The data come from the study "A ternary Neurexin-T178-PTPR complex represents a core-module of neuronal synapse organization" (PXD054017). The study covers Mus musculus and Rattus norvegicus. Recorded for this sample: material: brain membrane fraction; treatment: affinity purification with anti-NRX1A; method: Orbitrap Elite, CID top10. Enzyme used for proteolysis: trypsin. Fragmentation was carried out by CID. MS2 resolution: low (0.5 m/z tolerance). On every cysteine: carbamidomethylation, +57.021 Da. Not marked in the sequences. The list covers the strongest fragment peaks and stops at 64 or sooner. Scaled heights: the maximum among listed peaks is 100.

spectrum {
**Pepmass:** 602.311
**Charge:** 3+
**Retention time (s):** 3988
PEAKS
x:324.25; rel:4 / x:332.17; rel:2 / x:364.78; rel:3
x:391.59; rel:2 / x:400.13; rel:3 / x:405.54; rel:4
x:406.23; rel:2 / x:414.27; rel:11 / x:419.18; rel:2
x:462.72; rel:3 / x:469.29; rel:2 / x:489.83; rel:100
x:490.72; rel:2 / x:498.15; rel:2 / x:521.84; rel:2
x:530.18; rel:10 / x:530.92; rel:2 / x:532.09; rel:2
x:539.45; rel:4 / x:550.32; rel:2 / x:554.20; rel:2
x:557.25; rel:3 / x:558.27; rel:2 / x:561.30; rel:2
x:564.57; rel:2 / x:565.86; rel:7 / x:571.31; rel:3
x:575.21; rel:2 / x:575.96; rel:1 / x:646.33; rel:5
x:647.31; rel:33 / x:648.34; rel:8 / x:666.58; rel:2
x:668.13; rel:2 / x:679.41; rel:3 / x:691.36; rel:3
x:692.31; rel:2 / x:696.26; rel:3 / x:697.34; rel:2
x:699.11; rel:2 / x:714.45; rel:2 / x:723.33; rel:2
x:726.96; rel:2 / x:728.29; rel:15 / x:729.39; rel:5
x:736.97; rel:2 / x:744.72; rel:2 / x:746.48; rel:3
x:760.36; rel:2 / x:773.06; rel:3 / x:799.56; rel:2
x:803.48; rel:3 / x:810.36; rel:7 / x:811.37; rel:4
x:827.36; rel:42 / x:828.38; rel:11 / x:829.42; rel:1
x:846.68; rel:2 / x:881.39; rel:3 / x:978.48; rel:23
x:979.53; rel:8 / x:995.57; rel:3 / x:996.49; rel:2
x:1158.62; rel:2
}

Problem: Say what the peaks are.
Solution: 647.31 -> y5 | 324.25 -> y5++ | 810.36 -> y6 | 881.39 -> y7 | 978.48 -> y8 | 489.83 -> y8++ | 539.45 -> y9++ | 728.29 -> b6 | 364.78 -> b6++ | 827.36 -> b7 | 414.27 -> b7++ | 462.72 -> b8++ | 995.57 -> b9 | 530.18 -> y9-H2O++ | 648.34 -> y5 iso1 | 729.39 -> b6 iso1 | 811.37 -> y6 iso1 | 828.38 -> b7 iso1 | 979.53 -> y8 iso1 | 996.49 -> b9 iso1

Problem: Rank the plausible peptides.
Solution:
- AHLFMQVPAYPEVFR: 0.99